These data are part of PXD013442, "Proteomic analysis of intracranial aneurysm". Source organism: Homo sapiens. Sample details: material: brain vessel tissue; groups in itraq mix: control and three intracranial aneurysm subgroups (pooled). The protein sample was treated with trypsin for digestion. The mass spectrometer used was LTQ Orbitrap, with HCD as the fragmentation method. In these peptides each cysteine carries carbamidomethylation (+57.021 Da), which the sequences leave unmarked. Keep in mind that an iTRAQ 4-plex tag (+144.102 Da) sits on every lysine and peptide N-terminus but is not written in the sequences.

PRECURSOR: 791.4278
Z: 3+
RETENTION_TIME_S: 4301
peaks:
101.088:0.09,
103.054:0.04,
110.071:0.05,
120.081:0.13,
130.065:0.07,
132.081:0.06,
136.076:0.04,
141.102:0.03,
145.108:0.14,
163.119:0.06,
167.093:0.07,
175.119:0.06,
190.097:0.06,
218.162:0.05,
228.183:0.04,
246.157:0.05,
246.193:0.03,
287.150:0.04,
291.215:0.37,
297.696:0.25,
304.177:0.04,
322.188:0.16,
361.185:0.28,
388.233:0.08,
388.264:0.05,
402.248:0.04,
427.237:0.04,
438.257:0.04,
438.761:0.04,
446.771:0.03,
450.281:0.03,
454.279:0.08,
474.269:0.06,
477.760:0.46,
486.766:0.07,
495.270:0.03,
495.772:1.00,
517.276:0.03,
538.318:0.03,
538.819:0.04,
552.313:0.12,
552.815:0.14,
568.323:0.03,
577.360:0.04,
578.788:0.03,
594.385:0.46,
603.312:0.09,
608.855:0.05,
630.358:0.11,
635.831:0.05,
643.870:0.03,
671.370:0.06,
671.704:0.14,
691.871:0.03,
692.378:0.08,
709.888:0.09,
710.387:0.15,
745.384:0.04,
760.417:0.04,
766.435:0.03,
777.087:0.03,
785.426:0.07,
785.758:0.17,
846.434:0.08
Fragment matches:
| m/z | ion |
|---|---|
| 291.215 | y1+ |
| 594.385 | y3+ |
| 297.696 | y3++ |
| 766.435 | y5+ |
| 427.237 | y6++ |
| 477.760 | y7++ |
| 578.788 | y9++ |
| 691.871 | y11++ |
| 671.370 | y15+++ |
| 246.157 | b1+ |
| 361.185 | b2+ |
| 474.269 | b3+ |
| 603.312 | b4+ |
| 438.257 | b5++ |
| 495.772 | b6++ |
| 552.313 | b7++ |
| 608.855 | b8++ |
| 709.888 | b10++ |
| 577.360 | y3-NH3+ |
| 486.766 | b6-H2O++ |
| 218.162 | a1+ |
| 785.426 | p-H2O+++ |
| 785.758 | p-NH3+++ |
| 304.177 | int FR |
| 388.233 | int KD |
| 402.248 | int EK |
| 517.276 | int EKD |
| 630.358 | int DLEK |
| 120.081 | imm(F) |
| 145.108 | whole tag |
| 438.761 | b5++ isotope |
| 552.815 | b7++ isotope |
| 671.704 | y15+++ isotope |
| 710.387 | b10++ isotope |
Candidates: {"TDLEKDIISDTSGDFRK": "99%"}
Modified residues: only the fixed ones
Formula: C94[13C]9H170N25[15N]3O35
Monoisotopic mass: 2371.2596 Da
Precursor mass error: +0.8 ppm
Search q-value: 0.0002
Precursor neutral mass: 2371.262 Da